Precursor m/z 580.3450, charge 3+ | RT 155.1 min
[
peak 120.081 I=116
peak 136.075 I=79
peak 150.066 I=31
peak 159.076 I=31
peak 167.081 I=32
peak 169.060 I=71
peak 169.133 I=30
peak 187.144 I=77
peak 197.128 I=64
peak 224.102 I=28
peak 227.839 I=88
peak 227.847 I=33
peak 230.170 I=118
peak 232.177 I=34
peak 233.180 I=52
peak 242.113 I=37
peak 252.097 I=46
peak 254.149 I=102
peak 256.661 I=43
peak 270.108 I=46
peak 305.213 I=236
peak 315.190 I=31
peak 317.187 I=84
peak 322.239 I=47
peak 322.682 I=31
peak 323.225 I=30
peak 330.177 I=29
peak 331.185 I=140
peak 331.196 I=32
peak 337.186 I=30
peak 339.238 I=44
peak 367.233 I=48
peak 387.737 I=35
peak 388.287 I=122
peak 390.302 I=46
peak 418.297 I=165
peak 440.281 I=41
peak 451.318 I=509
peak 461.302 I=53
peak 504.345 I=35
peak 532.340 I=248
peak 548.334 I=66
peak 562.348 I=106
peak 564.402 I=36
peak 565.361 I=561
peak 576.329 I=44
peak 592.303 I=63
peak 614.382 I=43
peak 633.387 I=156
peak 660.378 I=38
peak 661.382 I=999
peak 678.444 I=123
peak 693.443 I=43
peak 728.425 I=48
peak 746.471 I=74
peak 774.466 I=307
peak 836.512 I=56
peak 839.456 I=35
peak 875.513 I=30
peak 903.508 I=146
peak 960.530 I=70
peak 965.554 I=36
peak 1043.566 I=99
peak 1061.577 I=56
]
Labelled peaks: y1 +K[+304.2071] at 451.318; y2 +N at 565.361; y3 +L at 678.444; y5 +GT at 836.512; y6 +E at 965.554; b1 +[+304.2071]-L at 418.297; b2 +N at 532.340; b3 +E at 661.382; b4 +I at 774.466; b5 +E at 903.508; b6 +G at 960.530; b7 +T at 1061.577; y2-NH3 at 548.334; b7-H2O at 1043.566; a1 at 390.302; a2 at 504.345; a3 at 633.387; a4 at 746.471; a5 at 875.513; int(GT) at 159.076; whole tag at 305.213
Candidates: {"[+304.2071]-LNEIEGTLNK[+304.2071]": 0.99}
Intensity explained: 63%
Cleavages seen: 9 of 9
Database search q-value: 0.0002
Organism: Homo sapiens
Measured neutral mass: 1738.013 Da
Order not shown by the fragments: none

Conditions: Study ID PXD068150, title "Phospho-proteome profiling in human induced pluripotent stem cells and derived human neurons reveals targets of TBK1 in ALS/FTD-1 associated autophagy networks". Species of origin: Homo sapiens. Conditions of this sample: method: TMTpro 18-plex, Orbitrap HCD MS2. Cleaved with trypsin. Precursor fragmentation: HCD.